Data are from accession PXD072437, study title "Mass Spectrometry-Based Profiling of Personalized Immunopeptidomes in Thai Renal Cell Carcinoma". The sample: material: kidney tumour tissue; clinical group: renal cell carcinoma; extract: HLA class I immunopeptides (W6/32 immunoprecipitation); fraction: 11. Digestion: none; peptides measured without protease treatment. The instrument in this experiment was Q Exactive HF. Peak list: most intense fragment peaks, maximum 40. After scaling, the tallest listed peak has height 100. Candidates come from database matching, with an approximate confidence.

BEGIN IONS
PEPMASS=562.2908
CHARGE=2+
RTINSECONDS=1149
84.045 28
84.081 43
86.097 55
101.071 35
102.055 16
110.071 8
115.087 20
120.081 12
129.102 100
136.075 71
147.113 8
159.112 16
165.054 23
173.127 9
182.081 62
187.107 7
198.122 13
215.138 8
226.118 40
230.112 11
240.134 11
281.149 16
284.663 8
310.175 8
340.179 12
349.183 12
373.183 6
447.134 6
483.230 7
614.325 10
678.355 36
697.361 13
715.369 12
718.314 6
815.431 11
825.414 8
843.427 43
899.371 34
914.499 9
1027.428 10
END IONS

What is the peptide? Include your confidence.
ESRQITQVY
Probability correct: 0.99

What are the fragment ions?
m/z 182.081: y1 +Y
m/z 281.149: y2 +V
m/z 373.183: b3 +ESR
m/z 614.325: b5 +QI
m/z 715.369: b6 +T
m/z 843.427: b7 +Q
m/z 483.230: b4-18
m/z 697.361: b6-18
m/z 349.183: b6-18^2
m/z 825.414: b7-18
m/z 102.055: a1
m/z 815.431: a7
m/z 84.045: E-18 immonium
m/z 86.097: L/I immonium
m/z 101.071: Q immonium
m/z 136.075: Y immonium

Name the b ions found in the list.
b3, b5, b6 and b7.

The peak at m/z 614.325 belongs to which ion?
The ion b5 gives the peak at m/z 614.325; it corresponds to the first 5 residues (ESRQI), charge 1+.